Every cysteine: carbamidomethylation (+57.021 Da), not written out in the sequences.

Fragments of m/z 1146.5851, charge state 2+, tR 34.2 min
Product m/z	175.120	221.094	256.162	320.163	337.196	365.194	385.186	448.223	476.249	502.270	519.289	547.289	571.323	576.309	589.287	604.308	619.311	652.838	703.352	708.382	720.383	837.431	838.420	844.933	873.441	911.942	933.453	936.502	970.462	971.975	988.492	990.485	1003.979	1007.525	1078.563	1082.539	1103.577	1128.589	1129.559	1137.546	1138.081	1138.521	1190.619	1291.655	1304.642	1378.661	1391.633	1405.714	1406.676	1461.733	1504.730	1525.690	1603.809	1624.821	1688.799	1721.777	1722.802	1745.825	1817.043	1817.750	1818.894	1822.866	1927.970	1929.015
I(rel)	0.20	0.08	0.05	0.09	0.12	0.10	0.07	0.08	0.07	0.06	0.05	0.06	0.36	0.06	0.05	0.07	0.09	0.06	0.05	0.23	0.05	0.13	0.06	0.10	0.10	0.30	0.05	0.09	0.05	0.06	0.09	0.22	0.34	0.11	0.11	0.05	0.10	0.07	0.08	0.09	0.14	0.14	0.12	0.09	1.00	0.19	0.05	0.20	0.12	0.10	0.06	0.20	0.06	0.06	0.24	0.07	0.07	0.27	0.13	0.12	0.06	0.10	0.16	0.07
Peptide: GYVK(fo)AGPWTPEAAVEHPEAVR (very likely)
Modified residues: formylation on K4
Elemental formula: C104H154N28O31
Monoisotopic mass: 2291.1335 Da
Matched intensity: 31%
Bond coverage: 15 of 20
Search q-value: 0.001
Source protein: Betaine--homocysteine S-methyltransferase 1 (BHMT, Q93088)
Protein positions: 37-57
Taxon: Homo sapiens
Assigned peaks: 175.120 y1; 221.094 b2; 320.163 b3; 385.186 internal-PWT; 476.249 b4; 547.289 b5; 571.323 y5; 604.308 b6; 652.838 y12^2; 703.352 y13^2; 708.382 y6; 837.431 y7; 844.933 y15^2; 873.441 y16^2; 936.502 y8; 988.492 b9; 1007.525 y9; 1078.563 y10; 1138.081 prec-NH3^2; 1405.714 y13; 1818.894 b17

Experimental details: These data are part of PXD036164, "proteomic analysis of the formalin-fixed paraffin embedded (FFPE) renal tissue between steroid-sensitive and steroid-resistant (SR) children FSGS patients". Species sampled: Homo sapiens. Recorded for this sample: material: kidney biopsy, formalin-fixed paraffin-embedded; clinical group: focal segmental glomerulosclerosis (children). enzyme=trypsin. MS/MS on Q Exactive HF, fragmentation by HCD.